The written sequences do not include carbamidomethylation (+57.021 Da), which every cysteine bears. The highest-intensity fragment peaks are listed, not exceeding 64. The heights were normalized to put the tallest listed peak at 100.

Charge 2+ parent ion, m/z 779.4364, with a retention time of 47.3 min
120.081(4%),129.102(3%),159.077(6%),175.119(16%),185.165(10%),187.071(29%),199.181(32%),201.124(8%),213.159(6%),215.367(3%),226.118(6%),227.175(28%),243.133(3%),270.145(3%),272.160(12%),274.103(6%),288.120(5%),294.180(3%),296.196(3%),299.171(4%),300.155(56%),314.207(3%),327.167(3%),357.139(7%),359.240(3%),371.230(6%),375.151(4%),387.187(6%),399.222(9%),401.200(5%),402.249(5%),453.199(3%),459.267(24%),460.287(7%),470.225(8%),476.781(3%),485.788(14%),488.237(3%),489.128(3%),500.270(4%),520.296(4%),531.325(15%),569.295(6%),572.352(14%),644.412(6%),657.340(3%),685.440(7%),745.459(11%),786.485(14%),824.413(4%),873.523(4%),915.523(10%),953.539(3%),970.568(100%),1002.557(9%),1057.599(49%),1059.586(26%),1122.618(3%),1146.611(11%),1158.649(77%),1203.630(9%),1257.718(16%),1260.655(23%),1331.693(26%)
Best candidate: LLAGGSGSETLLGGAVR
Confidence in the match: secure
Mods: none
Theoretical neutral mass: 1556.8522 Da
Explained intensity: 33%
Cleavages seen: 13 of 16
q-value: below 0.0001
Protein: Zinc protease (FRAAL5752, Q0RDT2)
Location: 36-52
Organism: Frankia alni
Measured neutral mass: 1556.858 Da
Annotated peaks: 175.119 = y1+; 199.181 = a2+; 227.175 = b2+; 274.103 = int. GSE; 299.171 = int. LAGG; 375.151 = int. GSET; 402.249 = y4+; 459.267 = y5+; 572.352 = y6+; 657.340 = y15-H2O++; 685.440 = y7+; 786.485 = y8+; 915.523 = y9+; 1002.557 = y10+; 1059.586 = y11+; 1146.611 = y12+; 1203.630 = y13+; 1260.655 = y14+; 1331.693 = y15+
Probably co-isolated: GEIVTSPQTIATAIR, charge 2, m/z 778.94; its peaks: 187.071 = b2+; 300.155 = b3+; 359.240 = y3+; 399.222 = b4+; 460.287 = y4+; 500.270 = b5+; 531.325 = y5+; 644.412 = y6+; 745.459 = y7+; 970.568 = y9+; 1057.599 = y10+; 1158.649 = y11+; 1257.718 = y12+

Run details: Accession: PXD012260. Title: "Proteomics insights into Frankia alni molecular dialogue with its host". Species: Frankia alni ACN14a. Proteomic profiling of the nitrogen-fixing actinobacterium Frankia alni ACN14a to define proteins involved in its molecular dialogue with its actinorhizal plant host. Digestion enzyme: trypsin. Acquired on Q Exactive.